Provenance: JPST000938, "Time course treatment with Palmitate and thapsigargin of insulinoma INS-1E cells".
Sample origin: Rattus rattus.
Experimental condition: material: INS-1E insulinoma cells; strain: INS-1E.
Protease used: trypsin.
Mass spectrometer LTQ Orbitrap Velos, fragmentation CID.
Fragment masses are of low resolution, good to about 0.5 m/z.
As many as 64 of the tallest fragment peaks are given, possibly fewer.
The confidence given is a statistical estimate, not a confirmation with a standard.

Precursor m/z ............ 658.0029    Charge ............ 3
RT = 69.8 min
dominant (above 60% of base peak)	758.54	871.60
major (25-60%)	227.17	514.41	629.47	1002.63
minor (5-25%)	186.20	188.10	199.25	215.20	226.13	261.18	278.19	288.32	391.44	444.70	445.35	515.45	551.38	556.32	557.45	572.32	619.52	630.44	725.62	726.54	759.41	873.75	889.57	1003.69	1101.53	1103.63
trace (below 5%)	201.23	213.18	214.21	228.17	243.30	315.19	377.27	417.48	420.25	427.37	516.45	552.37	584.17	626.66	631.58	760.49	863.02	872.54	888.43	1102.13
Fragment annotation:
* 288.32 = y2
* 315.19 = y5^2+
* 417.48 = y3
* 420.25 = b1
* 427.37 = y7-H2O^2+
* 514.41 = y4
* 515.45 = y4 isotope
* 551.38 = b7^2+
* 629.47 = y5
* 630.44 = y5 isotope
* 725.62 = b4
* 726.54 = b4 isotope
* 758.54 = y6
* 759.41 = y6 isotope
* 871.60 = y7
* 872.54 = y7 isotope
* 888.43 = b5
* 1002.63 = b6
* 1003.69 = b6 isotope
Plausible peptides:
1. [iTRAQ8plex]-DYAAYNVLEDPELR (99%)
PTMs: an iTRAQ 8-plex tag on the N-terminus | Molecular formula: C81[13C]7H134N21[15N]O29 | Explained intensity: 61% | Protein match: Glutaredoxin-related protein 5, mitochondrial (Glrx5, D4ADD7) | Protein positions: 142-155